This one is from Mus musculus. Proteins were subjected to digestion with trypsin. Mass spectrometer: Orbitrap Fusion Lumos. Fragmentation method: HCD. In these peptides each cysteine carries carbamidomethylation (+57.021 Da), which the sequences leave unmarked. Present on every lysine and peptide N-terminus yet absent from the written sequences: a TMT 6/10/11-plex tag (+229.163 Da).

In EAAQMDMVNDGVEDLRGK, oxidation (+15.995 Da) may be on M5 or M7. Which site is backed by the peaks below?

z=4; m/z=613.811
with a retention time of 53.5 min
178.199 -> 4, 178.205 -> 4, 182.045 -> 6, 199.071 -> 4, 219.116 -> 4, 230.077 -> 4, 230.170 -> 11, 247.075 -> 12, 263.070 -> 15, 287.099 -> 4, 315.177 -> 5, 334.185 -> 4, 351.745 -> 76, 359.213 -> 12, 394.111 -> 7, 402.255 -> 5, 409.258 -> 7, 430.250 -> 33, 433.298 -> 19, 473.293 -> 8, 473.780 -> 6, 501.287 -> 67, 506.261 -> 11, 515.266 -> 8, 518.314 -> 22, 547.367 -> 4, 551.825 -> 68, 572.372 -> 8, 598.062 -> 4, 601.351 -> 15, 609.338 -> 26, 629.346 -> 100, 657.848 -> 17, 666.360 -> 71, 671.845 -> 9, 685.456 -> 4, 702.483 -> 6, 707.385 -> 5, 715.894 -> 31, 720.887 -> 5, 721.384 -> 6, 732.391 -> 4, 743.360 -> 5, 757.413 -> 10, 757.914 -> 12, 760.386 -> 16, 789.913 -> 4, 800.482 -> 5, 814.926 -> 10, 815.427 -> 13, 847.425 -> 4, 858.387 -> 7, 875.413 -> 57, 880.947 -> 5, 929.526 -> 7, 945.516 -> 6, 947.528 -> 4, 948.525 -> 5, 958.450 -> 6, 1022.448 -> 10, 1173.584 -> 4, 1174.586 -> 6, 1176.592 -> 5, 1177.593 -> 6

Putting the modification on M7 matches b5 at 760.386 and b6 at 875.413; putting it on M5 does not. Site assignment: M7 (EAAQMDM[+15.9949]VNDGVEDLRGK).

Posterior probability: 0.99
What each peak is: 230.077 [internal ND], 230.170 [intact tag], 247.075 [internal MD], 263.070 [internal DM[+15.9949]], 287.099 [internal NDG], 351.745 [y4^2], 359.213 [b1], 394.111 [internal MDM[+15.9949]], 402.255 [a2], 409.258 [y5^2], 430.250 [b2], 433.298 [y2], 473.293 [a3], 473.780 [y6^2], 501.287 [b3], 551.825 [y8^2], 572.372 [y3-NH3], 601.351 [a4], 609.338 [y9^2], 629.346 [b4], 657.848 [y10-NH3^2], 666.360 [y10^2], 685.456 [y4-NH3], 702.483 [y4], 707.385 [y11-NH3^2], 715.894 [y11^2], 732.391 [a5], 743.360 [b5-NH3], 760.386 [b5], 800.482 [y5-NH3], 858.387 [b6-NH3], 875.413 [b6], 929.526 [y6-NH3], 958.450 [b7-CH4SO], 1022.448 [b7]